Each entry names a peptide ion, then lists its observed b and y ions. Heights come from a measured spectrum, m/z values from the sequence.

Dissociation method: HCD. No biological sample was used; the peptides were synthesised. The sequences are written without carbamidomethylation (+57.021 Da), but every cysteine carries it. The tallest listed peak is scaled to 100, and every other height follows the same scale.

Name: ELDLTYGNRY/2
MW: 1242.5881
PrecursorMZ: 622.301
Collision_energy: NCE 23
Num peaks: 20
182.081 8 y1
243.134 15 b2
338.182 4 y2
358.161 24 b3
387.182 2 y6++
443.725 4 y7++
452.225 6 y3
471.245 10 b4
501.238 4 y8++
509.247 62 y4
531.764 7 b9++
557.780 1 y9++
572.293 12 b5
672.310 99 y5
735.356 2 b6
773.358 100 y6
886.442 20 y7
1001.469 48 y8
1062.521 2 b9
1114.553 1 y9

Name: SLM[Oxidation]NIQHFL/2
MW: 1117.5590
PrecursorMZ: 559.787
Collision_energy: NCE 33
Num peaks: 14
132.102 10 y1
201.123 65 b2
279.170 35 y2
348.159 26 b3
416.229 100 y3
459.729 20 y7++
462.202 16 b4
516.271 9 y8++
544.288 41 y4
575.286 13 b5
657.372 31 y5
771.415 68 y6
840.403 6 b7
918.450 91 y7

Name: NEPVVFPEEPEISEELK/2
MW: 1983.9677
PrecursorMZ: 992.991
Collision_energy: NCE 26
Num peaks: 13
244.093 12 b2
341.146 11 b3
440.214 18 b4
539.282 28 b5
650.319 9 y11++
686.351 22 b6
718.398 5 y6
723.854 6 y12++
871.448 48 y15++
944.494 23 y8
1299.631 100 y11
1446.700 52 y12
1545.768 21 y13

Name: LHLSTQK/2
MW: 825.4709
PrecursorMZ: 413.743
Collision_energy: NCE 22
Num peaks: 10
147.113 23 y1
251.150 78 b2
275.171 2 y2
357.201 100 y6++
364.234 14 b3
463.251 21 y4
552.314 3 b5
576.335 98 y5
680.373 12 b6
713.394 7 y6

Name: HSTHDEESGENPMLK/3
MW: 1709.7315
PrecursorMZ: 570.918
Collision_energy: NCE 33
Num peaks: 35
147.113 36 y1
225.098 16 b2
232.106 34 b4++
244.649 2 y4++
260.197 31 y2
289.620 100 b5++
326.146 6 b3
354.141 90 b6++
391.237 6 y3
418.662 52 b7++
438.218 1 y8++
462.178 20 b8++
463.205 15 b4
488.290 53 y4
490.689 12 b9++
555.210 44 b10++
578.232 22 b5
602.333 22 y5
612.232 99 b11++
660.758 11 b12++
693.304 6 y12++
707.274 10 b6
726.278 2 b13++
731.376 8 y6
787.344 7 y14++
788.397 34 y7
836.317 11 b7
875.429 55 y8
923.349 4 b8
980.370 4 b9
1004.472 18 y9
1109.413 9 b10
1133.514 7 y10
1223.456 15 b11
1248.541 5 y11

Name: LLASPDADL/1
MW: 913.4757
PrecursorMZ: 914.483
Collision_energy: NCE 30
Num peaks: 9
132.102 2 y1
227.175 18 b2
247.129 5 y2
298.213 12 b3
385.245 5 b4
482.297 4 b5
530.246 100 y5
617.278 20 y6
783.388 6 b8

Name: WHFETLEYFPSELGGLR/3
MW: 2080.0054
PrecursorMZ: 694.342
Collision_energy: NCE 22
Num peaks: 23
324.146 1 b2
345.224 2 y3
402.246 11 y4
414.732 89 y8++
472.219 6 b7++
488.267 21 y9++
515.330 6 y5
553.751 24 b8++
569.798 2 y10++
627.285 14 b9++
644.373 4 y6
675.811 2 b10++
701.304 2 b5
731.405 9 y7
783.849 2 b12++
814.388 4 b6
828.457 100 y8
840.391 1 b13++
943.431 20 b7
975.526 8 y9
1106.494 32 b8
1138.589 3 y10
1253.563 19 b9